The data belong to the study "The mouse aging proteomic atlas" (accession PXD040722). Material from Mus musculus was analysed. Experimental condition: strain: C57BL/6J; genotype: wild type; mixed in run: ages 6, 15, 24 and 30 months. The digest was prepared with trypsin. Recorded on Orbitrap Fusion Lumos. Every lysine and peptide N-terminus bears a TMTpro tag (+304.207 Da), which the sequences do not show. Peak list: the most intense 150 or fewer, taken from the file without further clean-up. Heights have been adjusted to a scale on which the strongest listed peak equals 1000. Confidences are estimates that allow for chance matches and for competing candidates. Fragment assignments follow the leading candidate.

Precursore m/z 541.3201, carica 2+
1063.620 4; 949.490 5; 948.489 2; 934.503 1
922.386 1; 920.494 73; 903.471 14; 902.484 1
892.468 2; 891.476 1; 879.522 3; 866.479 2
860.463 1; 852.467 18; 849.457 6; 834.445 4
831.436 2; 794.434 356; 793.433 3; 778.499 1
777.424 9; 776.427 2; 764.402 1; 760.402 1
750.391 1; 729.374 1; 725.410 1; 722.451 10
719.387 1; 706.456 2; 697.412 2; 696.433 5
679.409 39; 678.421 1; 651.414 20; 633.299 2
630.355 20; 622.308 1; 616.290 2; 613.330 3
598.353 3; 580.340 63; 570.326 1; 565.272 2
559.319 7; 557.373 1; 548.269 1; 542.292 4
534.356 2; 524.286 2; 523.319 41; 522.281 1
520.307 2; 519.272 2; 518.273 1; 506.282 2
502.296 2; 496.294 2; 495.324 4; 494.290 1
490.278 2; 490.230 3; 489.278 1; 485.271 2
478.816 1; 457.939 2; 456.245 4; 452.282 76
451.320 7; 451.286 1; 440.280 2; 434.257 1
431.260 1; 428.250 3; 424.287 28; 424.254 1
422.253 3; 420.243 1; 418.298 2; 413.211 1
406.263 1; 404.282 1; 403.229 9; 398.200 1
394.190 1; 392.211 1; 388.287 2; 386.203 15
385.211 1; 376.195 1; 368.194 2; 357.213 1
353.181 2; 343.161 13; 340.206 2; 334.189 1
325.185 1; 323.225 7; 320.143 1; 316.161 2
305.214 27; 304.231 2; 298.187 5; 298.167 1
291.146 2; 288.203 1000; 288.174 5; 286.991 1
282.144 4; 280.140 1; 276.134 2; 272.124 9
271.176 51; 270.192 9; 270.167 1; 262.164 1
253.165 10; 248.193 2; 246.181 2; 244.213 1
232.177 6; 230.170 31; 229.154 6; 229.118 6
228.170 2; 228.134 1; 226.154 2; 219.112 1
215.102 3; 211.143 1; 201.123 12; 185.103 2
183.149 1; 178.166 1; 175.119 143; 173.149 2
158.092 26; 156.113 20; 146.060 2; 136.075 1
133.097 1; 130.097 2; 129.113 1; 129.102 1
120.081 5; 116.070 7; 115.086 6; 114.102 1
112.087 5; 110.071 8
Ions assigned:
288.203	y2
794.434	b5
175.119	y1
452.282	b1
580.340	b3
271.176	y2-NH3
523.319	b2
679.409	b4
424.287	a1
305.214	whole tag
158.092	y1-NH3
630.355	y6
651.414	a4
386.203	y3-NH3
343.161	internal-AGVD
201.123	internal-DI-CO
272.124	internal-GVD
403.229	y3
270.192	y2-H2O
559.319	y5
229.118	internal-DI
112.087	imm R-NH3
120.081	imm F
495.324	a2
215.102	internal-VD
613.330	y6-NH3
502.296	y4
776.427	b5-H2O
485.271	y4-NH3
129.113	imm R
228.134	internal-AGV
Rank 1: FAGVDIR
Probability correct: 99%
Next best: none close
Elemental formula: C43[13C]7H81N11[15N]2O13 | Mass error: +0.4 ppm | Matched intensity: 82% | Bond coverage: 6 of 6 | Protein: Small ribosomal subunit protein uS9 (Rps16, P14131) | Protein positions: 63-69 | Precursor neutral mass: 1080.626 Da | Order not shown by the fragments: none